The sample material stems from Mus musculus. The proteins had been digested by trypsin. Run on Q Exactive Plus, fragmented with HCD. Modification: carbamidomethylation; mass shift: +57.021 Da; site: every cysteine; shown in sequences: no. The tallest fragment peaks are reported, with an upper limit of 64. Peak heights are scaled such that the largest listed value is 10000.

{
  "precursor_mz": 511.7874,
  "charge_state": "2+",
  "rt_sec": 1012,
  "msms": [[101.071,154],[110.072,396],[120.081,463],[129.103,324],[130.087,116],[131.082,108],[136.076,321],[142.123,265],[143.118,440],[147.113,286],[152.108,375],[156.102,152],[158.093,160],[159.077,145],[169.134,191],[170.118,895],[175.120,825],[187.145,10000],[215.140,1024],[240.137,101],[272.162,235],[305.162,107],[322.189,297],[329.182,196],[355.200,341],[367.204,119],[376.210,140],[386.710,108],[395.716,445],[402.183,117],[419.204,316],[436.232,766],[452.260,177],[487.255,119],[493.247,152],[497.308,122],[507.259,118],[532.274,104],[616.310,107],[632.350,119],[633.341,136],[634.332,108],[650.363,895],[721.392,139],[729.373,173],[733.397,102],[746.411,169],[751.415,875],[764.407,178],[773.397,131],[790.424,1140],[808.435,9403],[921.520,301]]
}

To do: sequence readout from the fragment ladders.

The precursor's neutral mass is 1021.560 Da, given m/z 511.7874 and charge 2+.

We read the y series from the C-terminus, starting from water plus a proton (19.018):
y1 175.120: +156.102 = R
y2 322.189: +147.069 = F
y3 436.232: +114.043 = N
y(n) 650.363: +214.131 = a mass that would fit L/I + T
y(n) 751.415: +101.052 = T
y(n) 808.435: +57.020 = G
y(n) 921.520: +113.085 = L/I
Beyond the last y ion, up to the whole peptide (MH+): 101.05 = T

b-ion ladder, read starting at the N-terminus, from a single proton (1.007):
b2 215.140: +214.133 = a mass that would fit L/I + T
b3 272.162: +57.022 = G

What the steps support is TLGT[214.131]NFR; they leave the rest open. Leu and Ile weigh the same, so both are written L.

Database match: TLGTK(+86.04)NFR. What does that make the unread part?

214.131: K(+86.04), 214.132 by calculation
Its calculated mass is 1021.556 Da, and the precursor gives 1021.560.

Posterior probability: 90%
What each peak is: 120.081: immonium F; 131.082: GT-28 internal; 158.093: y_1-17; 159.077: GT internal; 175.120: y_1; 187.145: a_2; 215.140: b_2; 272.162: b_3; 305.162: y_2-17; 322.189: y_2; 329.182: K(+86.04)N internal; 355.200: b_4-18; 367.204: y_5-18^2; 376.210: y_5^2; 395.716: y_6-18^2; 419.204: y_3-17; 436.232: y_3; 452.260: y_7-18^2; 487.255: GTK(+86.04)N internal; 632.350: y_4-18; 633.341: y_4-17; 650.363: y_4; 733.397: y_5-18; 751.415: y_5; 790.424: y_6-18; 808.435: y_6; 921.520: y_7